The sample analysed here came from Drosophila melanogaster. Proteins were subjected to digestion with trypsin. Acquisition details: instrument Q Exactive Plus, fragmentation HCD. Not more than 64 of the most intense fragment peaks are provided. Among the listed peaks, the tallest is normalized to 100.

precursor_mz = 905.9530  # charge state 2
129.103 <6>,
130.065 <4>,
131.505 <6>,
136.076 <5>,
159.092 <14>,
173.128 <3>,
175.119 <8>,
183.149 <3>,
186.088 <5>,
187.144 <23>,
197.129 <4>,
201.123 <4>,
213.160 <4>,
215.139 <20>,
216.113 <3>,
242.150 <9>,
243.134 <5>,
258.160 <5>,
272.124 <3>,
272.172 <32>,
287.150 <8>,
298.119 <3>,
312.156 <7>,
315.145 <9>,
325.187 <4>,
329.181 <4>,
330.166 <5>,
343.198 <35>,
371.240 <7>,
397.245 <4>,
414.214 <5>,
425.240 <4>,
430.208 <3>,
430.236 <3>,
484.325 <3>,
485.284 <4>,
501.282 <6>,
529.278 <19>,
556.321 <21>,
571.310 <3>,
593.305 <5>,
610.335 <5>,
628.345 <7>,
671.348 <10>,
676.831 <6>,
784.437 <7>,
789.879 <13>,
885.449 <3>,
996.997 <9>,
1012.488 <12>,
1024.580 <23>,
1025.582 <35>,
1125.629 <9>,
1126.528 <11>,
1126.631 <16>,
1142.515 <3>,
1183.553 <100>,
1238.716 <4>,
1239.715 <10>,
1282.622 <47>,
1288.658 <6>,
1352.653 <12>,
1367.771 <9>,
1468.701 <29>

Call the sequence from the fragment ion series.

Converting the precursor at m/z 905.9530 (2+) to neutral mass gives 1809.891 Da.

y ladder, starting at 19.018 for water plus a proton, read from the C-terminus:
y1 175.119: +156.101 = R
y2 272.172: +97.053 = P
y3 371.240: +99.068 = V
y4 485.284: +114.044 = N
y5 556.321: +71.037 = A
y6 671.348: +115.027 = D
y7 784.437: +113.089 = L/I
y8 1012.488: +228.051 = C(+125.05)
y9 1126.528: +114.040 = N
y10 1183.553: +57.025 = G
y11 1282.622: +99.069 = V
y12 1468.701: +186.079 = W
Step from the final y ion to the whole peptide (MH+): 342.20 = a gap (could be R + W, in either order)

Here is the b series, read from the N-terminus and starting from a proton (1.007):
b2 215.139: +214.132 = a gap (could be L/I + T, in either order)
b3 343.198: +128.059 = Q
b4 529.278: +186.080 = W
b5 628.345: +99.067 = V

These singly charged ions give only part of the sequence: <214.132>QWVGNC[Nethylmaleimide]LDANVPR. Leu and Ile weigh the same, so both are written L.

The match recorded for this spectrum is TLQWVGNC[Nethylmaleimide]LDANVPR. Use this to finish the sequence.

214.132: TL, 214.132 by calculation
Total: 1809.883 Da calculated, 1809.891 Da from the precursor.

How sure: 99%
Labelled peaks: y1 at 175.12, y2 at 272.17, y3 at 371.24, y4 at 485.28, y5 at 556.32, y6 at 671.35, y7 at 784.44, y8 at 1012.49, y9 at 1126.53, y10 at 1183.55, y11 at 1282.62, y12 at 1468.70, b2 at 215.14, b3 at 343.20, b4 at 529.28, b5 at 628.35, y13-H2O^2 at 789.88, b2-H2O at 197.13, b3-H2O at 325.19, b5-H2O at 610.34, a2 at 187.14, a4 at 501.28, internal AN at 186.09, internal LQ at 242.15, internal QW-CO at 287.15, internal QW at 315.15, internal QWV at 414.21, imm. W at 159.09